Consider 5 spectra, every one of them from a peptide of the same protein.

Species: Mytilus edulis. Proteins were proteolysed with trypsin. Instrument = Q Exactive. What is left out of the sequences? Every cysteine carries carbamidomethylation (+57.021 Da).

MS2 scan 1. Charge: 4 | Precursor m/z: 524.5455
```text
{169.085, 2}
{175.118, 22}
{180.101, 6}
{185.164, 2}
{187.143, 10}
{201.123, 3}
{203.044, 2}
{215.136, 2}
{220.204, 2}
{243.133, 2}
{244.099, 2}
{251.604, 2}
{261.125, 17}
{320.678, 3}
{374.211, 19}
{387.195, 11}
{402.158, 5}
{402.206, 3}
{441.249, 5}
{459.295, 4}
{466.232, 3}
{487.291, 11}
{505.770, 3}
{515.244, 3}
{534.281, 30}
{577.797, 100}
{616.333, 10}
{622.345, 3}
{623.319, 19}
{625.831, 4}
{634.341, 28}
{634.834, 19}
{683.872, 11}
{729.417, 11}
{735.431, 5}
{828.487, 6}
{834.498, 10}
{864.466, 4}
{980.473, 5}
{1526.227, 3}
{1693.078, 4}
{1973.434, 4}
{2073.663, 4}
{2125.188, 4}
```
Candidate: LM(+15.99)LLLEVISGEQLPRPDR
Conf.: confident, 99%
Peak labels: 175.118 is y1 | 387.195 is y3 | 320.678 is y5^2 | 441.249 is y7^2 | 505.770 is y8^2 | 534.281 is y9^2 | 577.797 is y10^2 | 634.341 is y11^2 | 683.872 is y12^2 | 261.125 is b2 | 374.211 is b3 | 487.291 is b4 | 729.417 is b6 | 828.487 is b7 | 622.345 is y5-H2O | 623.319 is y5-NH3 | 735.431 is y6-H2O | 864.466 is y7-NH3 | 625.831 is y11-NH3^2 | 459.295 is a4 | 201.123 is internal IS | 215.136 is internal LE-CO | 243.133 is internal LE | 402.158 is internal SGEQ

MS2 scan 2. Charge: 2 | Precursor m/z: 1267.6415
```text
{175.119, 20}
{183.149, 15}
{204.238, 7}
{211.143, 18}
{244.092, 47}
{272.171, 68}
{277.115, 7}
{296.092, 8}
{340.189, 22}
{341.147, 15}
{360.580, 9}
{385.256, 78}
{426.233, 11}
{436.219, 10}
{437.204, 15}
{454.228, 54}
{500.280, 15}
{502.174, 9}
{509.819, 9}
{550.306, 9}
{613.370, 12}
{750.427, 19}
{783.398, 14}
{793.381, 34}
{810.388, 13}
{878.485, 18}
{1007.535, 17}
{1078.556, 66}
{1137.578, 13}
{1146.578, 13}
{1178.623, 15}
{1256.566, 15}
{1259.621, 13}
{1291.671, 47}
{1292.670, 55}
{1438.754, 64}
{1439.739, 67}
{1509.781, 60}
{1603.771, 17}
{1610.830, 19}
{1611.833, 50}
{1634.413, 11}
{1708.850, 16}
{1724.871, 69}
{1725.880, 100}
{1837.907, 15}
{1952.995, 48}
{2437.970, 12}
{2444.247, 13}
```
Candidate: ENPLENLNTAFNVAEQHLDIPR
Conf.: confident, 99%
Peak labels: 175.119 is y1 | 272.171 is y2 | 385.256 is y3 | 500.280 is y4 | 613.370 is y5 | 750.427 is y6 | 878.485 is y7 | 1007.535 is y8 | 1078.556 is y9 | 1291.671 is y11 | 1438.754 is y12 | 1509.781 is y13 | 1610.830 is y14 | 1724.871 is y15 | 244.092 is b2 | 341.147 is b3 | 454.228 is b4 | 810.388 is b7 | 1137.578 is y20-NH3^2 | 436.219 is b4-H2O | 437.204 is b4-NH3 | 793.381 is b7-NH3 | 426.233 is a4 | 183.149 is internal PL-CO | 211.143 is internal PL | 340.189 is internal PLE | 1292.670 is y11 13C | 1725.880 is y15 13C

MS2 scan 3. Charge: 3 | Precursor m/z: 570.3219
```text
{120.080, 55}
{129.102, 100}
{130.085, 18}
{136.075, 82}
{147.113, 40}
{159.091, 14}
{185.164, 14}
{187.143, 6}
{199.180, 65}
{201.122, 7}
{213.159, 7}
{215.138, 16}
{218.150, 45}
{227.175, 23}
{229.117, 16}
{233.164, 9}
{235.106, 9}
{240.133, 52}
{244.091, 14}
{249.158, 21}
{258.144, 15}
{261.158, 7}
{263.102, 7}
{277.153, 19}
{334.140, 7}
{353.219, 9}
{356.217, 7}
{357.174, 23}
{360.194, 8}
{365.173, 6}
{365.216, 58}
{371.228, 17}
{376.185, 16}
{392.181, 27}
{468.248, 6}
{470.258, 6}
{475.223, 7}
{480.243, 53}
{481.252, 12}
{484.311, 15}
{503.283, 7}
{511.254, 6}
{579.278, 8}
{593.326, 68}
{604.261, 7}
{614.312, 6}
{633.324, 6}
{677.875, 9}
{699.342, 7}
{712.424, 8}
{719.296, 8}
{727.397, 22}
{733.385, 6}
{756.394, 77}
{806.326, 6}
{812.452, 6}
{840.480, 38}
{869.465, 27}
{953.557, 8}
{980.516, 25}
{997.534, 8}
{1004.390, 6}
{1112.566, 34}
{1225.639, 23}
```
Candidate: ILEKIDQLYLDFAK
Conf.: confident, 99%
Peak labels: 147.113 is y1 | 218.150 is y2 | 365.216 is y3 | 480.243 is y4 | 593.326 is y5 | 756.394 is y6 | 869.465 is y7 | 997.534 is y8 | 1112.566 is y9 | 1225.639 is y10 | 227.175 is b2 | 356.217 is b3 | 484.311 is b4 | 712.424 is b6 | 840.480 is b7 | 953.557 is b8 | 129.102 is y1-H2O | 130.085 is y1-NH3 | 201.122 is y2-NH3 | 980.516 is y8-NH3 | 733.385 is y12-NH3^2 | 199.180 is a2 | 229.117 is internal ID | 235.106 is internal DF-CO | 240.133 is internal EK-H2O | 244.091 is internal DQ | 249.158 is internal LY-CO | 258.144 is internal EK | 263.102 is internal DF | 277.153 is internal LY | 334.140 is internal DFA | 353.219 is internal LEK-H2O | 357.174 is internal IDQ | 371.228 is internal LEK | 376.185 is internal LDF | 392.181 is internal YLD | 470.258 is internal IDQL | 120.080 is F immonium | 136.075 is Y immonium

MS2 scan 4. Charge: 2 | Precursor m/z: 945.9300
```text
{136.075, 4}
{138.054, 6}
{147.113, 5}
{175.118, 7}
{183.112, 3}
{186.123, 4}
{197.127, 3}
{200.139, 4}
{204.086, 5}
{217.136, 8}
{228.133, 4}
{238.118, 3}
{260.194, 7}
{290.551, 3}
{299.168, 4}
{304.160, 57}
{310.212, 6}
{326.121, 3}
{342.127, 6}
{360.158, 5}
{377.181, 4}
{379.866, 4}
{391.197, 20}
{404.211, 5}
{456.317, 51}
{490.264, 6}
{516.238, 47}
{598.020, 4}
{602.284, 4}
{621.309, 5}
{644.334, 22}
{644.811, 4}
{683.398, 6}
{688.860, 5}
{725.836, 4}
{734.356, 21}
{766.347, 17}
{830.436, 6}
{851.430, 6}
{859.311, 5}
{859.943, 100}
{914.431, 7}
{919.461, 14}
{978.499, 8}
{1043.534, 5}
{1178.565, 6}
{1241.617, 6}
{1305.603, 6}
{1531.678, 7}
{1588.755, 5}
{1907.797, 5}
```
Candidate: MLDPEDM(+15.99)VNSVKPDER
Conf.: confident, 99%
Peak labels: 175.118 is y1 | 304.160 is y2 | 516.238 is y4 | 644.334 is y5 | 830.436 is y7 | 1043.534 is y9 | 1305.603 is y11 | 1531.678 is y13 | 766.347 is y13^2 | 360.158 is b3 | 734.356 is y13-CH4SO^2 | 217.136 is a2 | 342.127 is internal DPE

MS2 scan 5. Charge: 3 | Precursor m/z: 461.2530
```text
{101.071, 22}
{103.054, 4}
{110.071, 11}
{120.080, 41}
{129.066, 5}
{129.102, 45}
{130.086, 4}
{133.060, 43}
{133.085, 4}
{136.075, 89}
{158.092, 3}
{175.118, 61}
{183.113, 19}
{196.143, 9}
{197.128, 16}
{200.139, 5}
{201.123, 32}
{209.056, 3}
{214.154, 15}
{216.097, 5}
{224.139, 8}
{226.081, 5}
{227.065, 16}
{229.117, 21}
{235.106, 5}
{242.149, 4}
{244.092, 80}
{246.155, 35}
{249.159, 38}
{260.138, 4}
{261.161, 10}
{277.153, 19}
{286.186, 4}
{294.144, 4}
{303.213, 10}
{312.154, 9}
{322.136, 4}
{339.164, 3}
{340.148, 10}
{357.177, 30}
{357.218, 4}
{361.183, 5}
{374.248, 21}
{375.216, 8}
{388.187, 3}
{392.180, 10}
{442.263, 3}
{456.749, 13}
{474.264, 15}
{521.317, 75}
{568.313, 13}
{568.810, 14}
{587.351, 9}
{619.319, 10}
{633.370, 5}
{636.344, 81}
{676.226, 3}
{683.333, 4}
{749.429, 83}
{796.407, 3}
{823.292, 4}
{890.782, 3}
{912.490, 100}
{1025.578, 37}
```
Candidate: IDQLYLDFAKR
Conf.: confident, 99%
Peak labels: 175.118 is y1 | 303.213 is y2 | 374.248 is y3 | 521.317 is y4 | 261.161 is y4^2 | 636.344 is y5 | 749.429 is y6 | 375.216 is y6^2 | 912.490 is y7 | 456.749 is y7^2 | 1025.578 is y8 | 229.117 is b2 | 357.177 is b3 | 158.092 is y1-NH3 | 286.186 is y2-NH3 | 619.319 is y5-NH3 | 568.313 is y9-H2O^2 | 568.810 is y9-NH3^2 | 339.164 is b3-H2O | 340.148 is b3-NH3 | 201.123 is a2 | 200.139 is internal AK | 214.154 is internal QL-CO | 216.097 is internal DQ-CO | 242.149 is internal QL | 244.092 is internal DQ | 249.159 is internal LY-CO | 277.153 is internal LY | 392.180 is internal YLD | 101.071 is Q immonium | 120.080 is F immonium | 136.075 is Y immonium

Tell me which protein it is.
F-actin cross-linking protein (MEDL_7186, A0A8S3Q5J1).

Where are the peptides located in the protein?
LMLLLEVISGEQLPRPDR (62-79), ENPLENLNTAFNVAEQHLDIPR (196-217), MLDPEDMVNSVKPDER (218-233), ILEKIDQLYLDFAK (500-513), IDQLYLDFAKR (504-514).

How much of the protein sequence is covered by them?
Residues covered: 71; residues in the protein: 888; coverage: 8%.